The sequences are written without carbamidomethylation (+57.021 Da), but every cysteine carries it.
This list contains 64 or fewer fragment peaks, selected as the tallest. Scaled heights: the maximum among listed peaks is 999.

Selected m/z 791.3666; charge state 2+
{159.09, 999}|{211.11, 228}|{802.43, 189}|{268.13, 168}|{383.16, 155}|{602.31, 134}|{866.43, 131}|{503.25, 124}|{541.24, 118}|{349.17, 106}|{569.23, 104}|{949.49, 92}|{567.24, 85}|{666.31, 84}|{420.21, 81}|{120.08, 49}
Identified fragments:
* 349.17 = y3 +SDK
* 420.21 = y4 +A
* 567.24 = y5 +M[Oxidation]
* 666.31 = y6 +V
* 866.43 = y8 +SI
* 211.11 = b2 +LN[Ammonia-loss]
* 268.13 = b3 +G
* 383.16 = b4 +D
* 569.23 = b5 +W
* 503.25 = y5-CH4SO
* 602.31 = y6-CH4SO
* 802.43 = y8-CH4SO
* 949.49 = y9-CH4SO
* 541.24 = a5
* 120.08 = immonium F
* 159.09 = immonium W
Call: LN[Ammonia-loss]GDWFSIVM[Oxidation]ASDK
Conf.: fair, 75%
Observed mass: 1580.719 Da

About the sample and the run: Taxon: Rattus norvegicus. The digestion used trypsin.